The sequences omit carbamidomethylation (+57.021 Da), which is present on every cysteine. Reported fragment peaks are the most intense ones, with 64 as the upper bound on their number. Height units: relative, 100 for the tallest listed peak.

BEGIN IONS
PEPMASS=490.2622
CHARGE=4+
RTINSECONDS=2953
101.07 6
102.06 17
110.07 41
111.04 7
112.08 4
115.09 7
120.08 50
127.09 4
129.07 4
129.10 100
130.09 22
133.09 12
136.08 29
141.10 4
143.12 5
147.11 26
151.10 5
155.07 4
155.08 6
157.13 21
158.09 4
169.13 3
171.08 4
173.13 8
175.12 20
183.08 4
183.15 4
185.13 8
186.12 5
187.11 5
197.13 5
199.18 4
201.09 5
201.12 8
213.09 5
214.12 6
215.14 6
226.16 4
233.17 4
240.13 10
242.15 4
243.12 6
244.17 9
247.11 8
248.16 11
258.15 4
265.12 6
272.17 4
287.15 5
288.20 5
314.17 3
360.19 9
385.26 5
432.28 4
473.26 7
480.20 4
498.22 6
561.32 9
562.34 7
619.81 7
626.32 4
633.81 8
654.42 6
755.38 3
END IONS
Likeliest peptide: EEKEKLFNEHIEALTK
Confidence in the match: 0.90
Alternatives: none
Mods: none | Molecular formula: C87H140N22O29 | Theoretical neutral mass: 1957.0157 Da | Error: +2.1 ppm | Intensity explained: 48% | Cleavages seen: 5 of 15 | Protein: Transcription elongation regulator 1 (TCERG1, O14776) | Location: 940-955 | Residues the ladder does not order: E1-N8, E9-I11, A13-L14
Peak labels: 129.10 y1-H2O, 120.08 immonium F, 110.07 immonium H, 147.11 y1, 130.09 y1-NH3, 102.06 a1, 248.16 y2, 561.32 y5, 633.81 b10-H2O^2, 498.22 b4-H2O, 626.32 b5-H2O, 432.28 y4, 755.38 b12-NH3^2, 314.17 y8^3

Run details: Sample: Homo sapiens. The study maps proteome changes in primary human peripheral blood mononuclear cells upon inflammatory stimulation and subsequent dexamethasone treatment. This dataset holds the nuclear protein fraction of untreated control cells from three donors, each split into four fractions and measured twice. Sample details: material: peripheral blood mononuclear cells; treatment: untreated control; extract: nuclear proteins; method: Q Exactive LC-MS/MS. Enzymatic digestion was performed using trypsin. Fragmentation was carried out by HCD.